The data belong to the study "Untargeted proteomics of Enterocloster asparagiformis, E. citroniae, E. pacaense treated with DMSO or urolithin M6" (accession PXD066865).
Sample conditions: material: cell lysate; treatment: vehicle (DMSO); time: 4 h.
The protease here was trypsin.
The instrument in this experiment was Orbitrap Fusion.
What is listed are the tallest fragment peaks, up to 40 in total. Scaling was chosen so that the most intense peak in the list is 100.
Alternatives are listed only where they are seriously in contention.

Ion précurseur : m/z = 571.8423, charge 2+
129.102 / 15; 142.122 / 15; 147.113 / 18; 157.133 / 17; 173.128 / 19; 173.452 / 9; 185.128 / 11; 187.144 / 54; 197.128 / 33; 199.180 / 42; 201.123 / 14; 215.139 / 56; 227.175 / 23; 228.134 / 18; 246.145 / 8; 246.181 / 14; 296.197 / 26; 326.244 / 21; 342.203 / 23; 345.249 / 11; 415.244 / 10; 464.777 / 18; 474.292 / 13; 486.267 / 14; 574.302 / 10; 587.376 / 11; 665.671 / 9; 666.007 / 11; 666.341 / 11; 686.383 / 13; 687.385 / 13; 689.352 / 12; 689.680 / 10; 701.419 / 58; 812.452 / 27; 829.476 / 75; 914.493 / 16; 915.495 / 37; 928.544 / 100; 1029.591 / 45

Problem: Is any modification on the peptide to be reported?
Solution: No reportable modification.

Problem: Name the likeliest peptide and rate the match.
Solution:
* ITVQNLEVVK, 0.99

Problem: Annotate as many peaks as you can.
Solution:
mz,ion
129.102,y1-H2O
147.113,y1
173.128,TV-CO internal
187.144,a2
197.128,b2-H2O
201.123,TV internal
215.139,b2
228.134,VQ internal
246.181,y2
296.197,b3-H2O
345.249,y3
415.244,y7++
464.777,y8++
474.292,y4
587.376,y5
701.419,y6
812.452,y7-NH3
829.476,y7
928.544,y8
1029.591,y9
Another precursor seems to contribute: LIDIISPNQK (2+, m/z 570.83): b2 227.175, b3 342.203, y4 486.267, y6 686.383, y8 914.493